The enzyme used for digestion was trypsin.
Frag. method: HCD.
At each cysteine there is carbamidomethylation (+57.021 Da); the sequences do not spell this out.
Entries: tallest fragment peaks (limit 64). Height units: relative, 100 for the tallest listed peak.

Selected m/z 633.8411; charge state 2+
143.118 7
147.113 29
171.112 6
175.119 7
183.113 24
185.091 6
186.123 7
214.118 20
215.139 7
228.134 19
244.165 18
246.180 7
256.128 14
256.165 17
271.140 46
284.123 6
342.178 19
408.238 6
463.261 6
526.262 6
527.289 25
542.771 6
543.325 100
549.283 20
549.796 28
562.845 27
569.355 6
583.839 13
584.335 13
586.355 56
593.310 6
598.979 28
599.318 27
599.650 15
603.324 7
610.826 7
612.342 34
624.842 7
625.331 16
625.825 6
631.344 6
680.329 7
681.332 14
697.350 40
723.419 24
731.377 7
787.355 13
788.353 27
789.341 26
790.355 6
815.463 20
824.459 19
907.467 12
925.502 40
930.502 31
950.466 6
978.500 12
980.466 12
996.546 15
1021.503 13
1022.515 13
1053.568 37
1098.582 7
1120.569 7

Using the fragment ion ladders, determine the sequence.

Converting the precursor at m/z 633.8411 (2+) to neutral mass gives 1265.668 Da.

y series (read from the C-terminus; start 19.018, water plus a proton):
y1 147.113: +128.095 = K
y2 246.180: +99.067 = V
y? 586.355: +340.175 = an unread stretch
y? 723.419: +137.064 = H
y? 824.459: +101.040 = T
y? 925.502: +101.043 = T
y? 996.546: +71.044 = A
y? 1053.568: +57.022 = G
MH+ - last y ion: 213.11 = a gap, perhaps G + R, or N + V

The b ions, taken from the N-terminus, build up from a proton (1.007):
b2 214.118: +213.111 = a gap, perhaps G + R, or N + V
b3 271.140: +57.022 = G
b4 342.178: +71.038 = A
b? 681.332: +339.154 = an unread stretch
b? 950.466: +269.134 = an unread stretch
b? 1021.503: +71.037 = A
b? 1120.569: +99.066 = V
What remains between the final b ion and the whole peptide (MH+, less water)? 128.10 = K

Putting the steps together: [gap 213.111]GATTH[gap 269.134]AVK. This is not a full sequence.

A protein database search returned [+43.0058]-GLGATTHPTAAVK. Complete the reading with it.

[+43.0058]-GL weighs 213.111, for the gap of 213.111.
PTA weighs 269.138, for the gap of 269.134.
Whole peptide: calculated 1265.673 Da, measured 1265.668.

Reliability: 99%
Marked peaks: 147.113 -> y_1+, 186.123 -> a_2+, 214.118 -> b_2+, 246.180 -> y_2+, 271.140 -> b_3+, 342.178 -> b_4+, 463.261 -> y_9++, 526.262 -> b_6-H2O+, 527.289 -> y_11++, 583.839 -> y_12++, 584.335 -> y_12++ 13C, 586.355 -> y_6+, 624.842 -> p-H2O++, 625.331 -> p-NH3++, 681.332 -> b_7+, 723.419 -> y_7+, 824.459 -> y_8+, 925.502 -> y_9+, 950.466 -> b_10+, 996.546 -> y_10+, 1021.503 -> b_11+, 1022.515 -> b_11+ 13C, 1053.568 -> y_11+, 1120.569 -> b_12+